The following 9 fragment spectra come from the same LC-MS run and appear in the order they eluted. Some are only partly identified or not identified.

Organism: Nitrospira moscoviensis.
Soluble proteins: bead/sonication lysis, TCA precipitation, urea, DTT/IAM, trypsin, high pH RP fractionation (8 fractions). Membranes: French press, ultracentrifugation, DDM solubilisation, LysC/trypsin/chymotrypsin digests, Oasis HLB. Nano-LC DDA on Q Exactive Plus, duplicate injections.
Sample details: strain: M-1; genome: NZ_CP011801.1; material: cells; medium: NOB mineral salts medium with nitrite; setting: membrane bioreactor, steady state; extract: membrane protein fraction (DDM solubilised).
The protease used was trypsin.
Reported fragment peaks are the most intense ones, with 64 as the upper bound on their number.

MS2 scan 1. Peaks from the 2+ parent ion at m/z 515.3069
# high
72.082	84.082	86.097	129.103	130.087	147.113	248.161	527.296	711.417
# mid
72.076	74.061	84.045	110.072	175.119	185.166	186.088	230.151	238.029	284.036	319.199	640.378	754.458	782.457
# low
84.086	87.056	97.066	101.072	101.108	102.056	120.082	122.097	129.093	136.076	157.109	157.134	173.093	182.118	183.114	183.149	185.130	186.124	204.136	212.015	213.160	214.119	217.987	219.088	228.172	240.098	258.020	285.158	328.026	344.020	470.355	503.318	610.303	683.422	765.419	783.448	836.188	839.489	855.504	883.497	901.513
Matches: {"RLAADLAATK": "high, 99%"}
Residues whose order the peaks leave open: R1-D5
Peaks accounted for:
  74.061 immonium T
  84.082 immonium K-NH3
  86.097 immonium L/I
  101.108 immonium K
  129.103 y1-H2O
  130.087 y1-NH3
  147.113 y1
  157.134 internal-LA-CO
  173.093 internal-AT
  185.130 internal-LA
  230.151 y2-H2O
  248.161 y2
  319.199 y3
  503.318 y5
  527.296 b5
  640.378 b6
  683.422 a7
  711.417 b7
  754.458 a8
  765.419 b8-NH3
  782.457 b8
  855.504 y9-H2O
  883.497 b9

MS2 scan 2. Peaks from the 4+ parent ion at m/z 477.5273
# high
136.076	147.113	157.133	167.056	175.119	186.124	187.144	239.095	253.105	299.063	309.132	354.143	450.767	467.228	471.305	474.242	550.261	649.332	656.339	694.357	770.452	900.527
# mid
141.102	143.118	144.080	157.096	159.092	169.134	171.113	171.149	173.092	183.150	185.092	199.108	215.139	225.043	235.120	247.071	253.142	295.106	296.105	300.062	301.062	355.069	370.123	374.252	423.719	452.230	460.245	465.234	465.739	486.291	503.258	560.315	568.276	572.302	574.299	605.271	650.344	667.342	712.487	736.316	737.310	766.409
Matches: {"(+27.99)-TSHITVVVAAPSLDGKRK": "very low, 35%"}
Peaks accounted for:
  147.113 y1
  354.143 b3
  450.767 y8²⁺
  467.228 b4
  471.305 y4-NH3
  486.291 y9²⁺
  550.261 b5-H2O
  568.276 b5
  649.332 b6-H2O
  667.342 b6
  766.409 b7
  900.527 y8

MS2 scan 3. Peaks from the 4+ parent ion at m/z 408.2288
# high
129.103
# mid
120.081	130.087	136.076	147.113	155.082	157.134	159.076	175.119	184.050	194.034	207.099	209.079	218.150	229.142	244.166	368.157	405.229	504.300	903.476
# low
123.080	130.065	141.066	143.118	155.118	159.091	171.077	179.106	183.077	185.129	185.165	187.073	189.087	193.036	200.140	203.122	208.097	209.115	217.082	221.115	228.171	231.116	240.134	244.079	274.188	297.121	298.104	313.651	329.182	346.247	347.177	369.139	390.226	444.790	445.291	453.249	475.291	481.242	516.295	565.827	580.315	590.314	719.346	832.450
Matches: {"QADALVKALEDEKAK via the M+1 peak": "high, 99%"}
Residues whose order the peaks leave open: Q1-L5
Peaks accounted for:
  129.103 y1-H2O
  130.087 y1-NH3
  147.113 y1
  183.077 b2-NH3
  200.140 y2-H2O
  218.150 y2
  229.142 y4-H2O²⁺
  297.121 b3-H2O
  298.104 b3-NH3
  329.182 internal-EKA
  346.247 y3
  368.157 b4-H2O
  369.139 b4-NH3
  390.226 b8-H2O²⁺
  475.291 y4
  481.242 b5-H2O
  516.295 y9²⁺
  565.827 y10²⁺
  580.315 b6-H2O
  590.314 y5
  719.346 y6
  832.450 y7
  903.476 y8

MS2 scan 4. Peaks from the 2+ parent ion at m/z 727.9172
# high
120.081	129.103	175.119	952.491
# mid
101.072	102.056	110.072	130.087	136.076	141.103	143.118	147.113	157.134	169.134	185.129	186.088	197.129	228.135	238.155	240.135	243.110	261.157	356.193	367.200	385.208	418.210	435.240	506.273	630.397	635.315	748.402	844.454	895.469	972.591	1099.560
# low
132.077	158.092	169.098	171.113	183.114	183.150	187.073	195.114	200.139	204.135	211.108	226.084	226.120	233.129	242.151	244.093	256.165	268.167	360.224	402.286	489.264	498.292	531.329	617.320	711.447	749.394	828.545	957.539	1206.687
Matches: {"(+27.99)-VKELINLQEVGGK": "fairly high, 85%"}
Residues whose order the peaks leave open: V1-K2, N6-L7
Peaks accounted for:
  101.072 immonium Q
  102.056 immonium E
  129.103 y1-H2O
  130.087 y1-NH3
  147.113 y1
  204.135 y2
  238.155 b2-H2O
  256.165 b2
  261.157 y3
  360.224 y4
  367.200 b3-H2O
  385.208 b3
  489.264 y5
  498.292 b4
  617.320 y6
  844.454 y8
  957.539 y9

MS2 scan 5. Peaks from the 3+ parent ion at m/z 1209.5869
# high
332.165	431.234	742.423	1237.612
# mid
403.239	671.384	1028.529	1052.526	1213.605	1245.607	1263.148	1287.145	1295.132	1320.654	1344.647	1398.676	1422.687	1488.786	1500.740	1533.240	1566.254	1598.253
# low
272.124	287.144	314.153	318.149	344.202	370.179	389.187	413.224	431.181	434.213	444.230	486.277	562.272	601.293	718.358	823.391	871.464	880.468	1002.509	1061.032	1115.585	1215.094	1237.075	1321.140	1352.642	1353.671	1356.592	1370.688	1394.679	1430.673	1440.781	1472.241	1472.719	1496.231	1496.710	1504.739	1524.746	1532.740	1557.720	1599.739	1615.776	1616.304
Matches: {"SMLVM(+15.99)GFGVDVPTGDTNERDSTGKIMEAPTQLGR via the M+1 peak": "fairly high, 90%"}
Residues whose order the peaks leave open: S1-L3, G8-V9, P12-D15, T16-E18, R19-D20, S21-K24, P29-R34
Peaks accounted for:
  272.124 internal-GVD
  314.153 b3-H2O
  332.165 b3
  344.202 internal-MLV
  403.239 a4
  413.224 b4-H2O
  431.234 b4
  671.384 y6
  718.358 b7-CH4SO
  742.423 y7
  871.464 y8
  880.468 y16²⁺
  1002.509 y9
  1052.526 y19²⁺
  1115.585 y10
  1237.612 y23²⁺
  1287.145 y24²⁺
  1344.647 y25²⁺
  1422.687 y27²⁺
  1488.786 y14
  1496.231 y28²⁺
  1524.746 y29²⁺
  1566.254 y30-CH4SO²⁺
  1598.253 y30²⁺

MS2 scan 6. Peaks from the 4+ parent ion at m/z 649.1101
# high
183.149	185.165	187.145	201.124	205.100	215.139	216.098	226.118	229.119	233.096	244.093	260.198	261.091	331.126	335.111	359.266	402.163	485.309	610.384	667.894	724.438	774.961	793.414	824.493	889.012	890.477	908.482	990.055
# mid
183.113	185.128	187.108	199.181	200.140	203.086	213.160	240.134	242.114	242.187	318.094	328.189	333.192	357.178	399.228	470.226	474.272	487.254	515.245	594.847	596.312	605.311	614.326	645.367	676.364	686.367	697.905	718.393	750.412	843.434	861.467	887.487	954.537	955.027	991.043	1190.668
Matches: {"ASQDLVAMEVTLDGRTITGFKVLK via the M+1 peak": "high, 99%"}
Residues whose order the peaks leave open: A1-D4, G14-K21, L23-K24
Peaks accounted for:
  242.187 y2-H2O
  260.198 y2
  328.189 internal-DLV
  331.126 internal-SQD
  333.192 internal-GFK
  357.178 internal-QDL
  359.266 y3
  399.228 internal-DLVA
  402.163 b4
  487.254 a5
  515.245 b5
  610.384 y11²⁺
  667.894 y12²⁺
  724.438 y13²⁺
  774.961 y14²⁺
  824.493 y15²⁺
  889.012 y16²⁺
  954.537 y17²⁺
  990.055 y18²⁺

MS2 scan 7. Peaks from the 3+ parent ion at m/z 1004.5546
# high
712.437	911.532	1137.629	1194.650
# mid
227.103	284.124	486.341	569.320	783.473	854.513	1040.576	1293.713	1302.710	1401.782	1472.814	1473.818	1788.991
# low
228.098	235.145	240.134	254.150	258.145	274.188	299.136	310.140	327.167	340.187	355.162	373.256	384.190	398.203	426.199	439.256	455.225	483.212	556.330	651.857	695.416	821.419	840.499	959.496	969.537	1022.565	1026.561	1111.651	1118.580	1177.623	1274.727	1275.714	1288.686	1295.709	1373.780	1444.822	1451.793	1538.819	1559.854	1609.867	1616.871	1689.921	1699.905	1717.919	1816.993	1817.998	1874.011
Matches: {"ALSEGLIREGLYVASGTVGPEGAAPELVVR via the M+1 peak": "high, 99%"}
Residues whose order the peaks leave open: A1-R8, L11-Y12, P25-E26, V29-R30
Peaks accounted for:
  227.103 internal-PE
  240.134 internal-AAP
  254.150 b3-H2O
  258.145 internal-VAS
  274.188 y2
  284.124 internal-GPE
  340.187 internal-PEL
  355.162 internal-PEGA
  373.256 y3
  426.199 internal-PEGAA
  439.256 internal-PELV
  486.341 y4
  569.320 y11²⁺
  651.857 b12²⁺
  695.416 y6-NH3
  712.437 y6
  783.473 y7
  840.499 b8
  854.513 y8
  911.532 y9
  969.537 b9
  1022.565 y10-H2O
  1026.561 b10
  1040.576 y10
  1137.629 y11
  1177.623 y12-NH3
  1194.650 y12
  1275.714 y13-H2O
  1293.713 y13
  1302.710 b12
  1373.780 a13
  1401.782 b13
  1444.822 a14
  1451.793 y15
  1472.814 b14
  1473.818 b14+i
  1538.819 y16
  1559.854 b15
  1609.867 y17
  1616.871 b16
  1689.921 a17
  1699.905 b17-H2O
  1717.919 b17
  1788.991 a18
  1816.993 b18
  1817.998 b18+i
  1874.011 b19

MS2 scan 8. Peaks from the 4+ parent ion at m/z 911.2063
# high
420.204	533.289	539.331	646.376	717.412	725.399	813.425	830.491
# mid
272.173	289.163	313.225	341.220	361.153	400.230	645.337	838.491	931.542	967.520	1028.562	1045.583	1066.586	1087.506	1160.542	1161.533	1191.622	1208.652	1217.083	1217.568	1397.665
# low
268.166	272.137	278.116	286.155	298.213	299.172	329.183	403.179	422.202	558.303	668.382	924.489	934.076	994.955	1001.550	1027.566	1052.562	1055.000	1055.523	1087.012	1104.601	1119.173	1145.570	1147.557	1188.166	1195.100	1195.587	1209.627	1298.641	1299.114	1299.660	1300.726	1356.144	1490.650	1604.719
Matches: {"ALGVTM(+15.99)QLPTDDRHNYSQEFLYNTLAILMGGR via the M+1 peak": "medium, 70%", "ALGVTM(+15.99)Q(+0.98)LPTDDRHNYSQEFLYNTLAILMGGR": "very low, 10%", "ALGVTM(+15.99)QLPTDDRHN(+0.98)YSQEFLYNTLAILMGGR": "very low, 5%"}
A deamidated peptide is hard to tell from a heavier isotope of the unmodified one.
Peaks accounted for under the best match:
  272.137 y3-NH3
  278.116 internal-NY
  289.163 y3
  298.213 internal-LAI
  313.225 a4
  329.183 internal-NTL
  341.220 b4
  403.179 y4-NH3
  420.204 y4
  533.289 y5
  646.376 y6
  717.412 y7
  813.425 b8-NH3
  830.491 y8
  931.542 y9
  1027.566 y10-H2O
  1028.562 y10-H2O+i
  1045.583 y10
  1087.012 b19²⁺
  1087.506 b19²⁺+i
  1160.542 b20²⁺
  1191.622 y11-NH3
  1208.652 y11
  1217.083 b21²⁺
  1397.665 b13-NH3

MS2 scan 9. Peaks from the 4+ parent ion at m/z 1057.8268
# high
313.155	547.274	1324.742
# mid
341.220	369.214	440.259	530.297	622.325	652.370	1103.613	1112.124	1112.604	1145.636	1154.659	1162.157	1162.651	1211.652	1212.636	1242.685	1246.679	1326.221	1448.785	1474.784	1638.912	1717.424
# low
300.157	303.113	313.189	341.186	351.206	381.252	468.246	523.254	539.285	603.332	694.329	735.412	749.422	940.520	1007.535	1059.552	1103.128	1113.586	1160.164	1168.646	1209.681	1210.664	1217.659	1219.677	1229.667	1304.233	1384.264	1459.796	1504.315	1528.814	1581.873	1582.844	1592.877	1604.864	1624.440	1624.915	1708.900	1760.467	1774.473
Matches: {"SAPLPSSPVALTTSGNVPLDAVQRNLIENLIRVQYSIFF via the M+1 peak": "very low, 35%", "SAPLPSSPVALTTSGN(+0.98)VPLDAVQRNLIENLIRVQYSIFF": "very low, 25%"}
A deamidated peptide is hard to tell from a heavier isotope of the unmodified one.
Peaks accounted for under the best match:
  300.157 internal-LDA
  313.155 y2
  341.220 a4
  351.206 b4-H2O
  369.214 b4
  381.252 internal-PVAL
  468.246 internal-PSSPV
  539.285 internal-PSSPVA
  622.325 b7-H2O
  1059.552 y8
  1103.613 b12-H2O
  1162.157 y19²⁺
  1162.651 y19²⁺+i
  1210.664 y20-H2O²⁺
  1219.677 y20²⁺
  1324.742 y22²⁺
  1459.796 y25²⁺
  1528.814 y12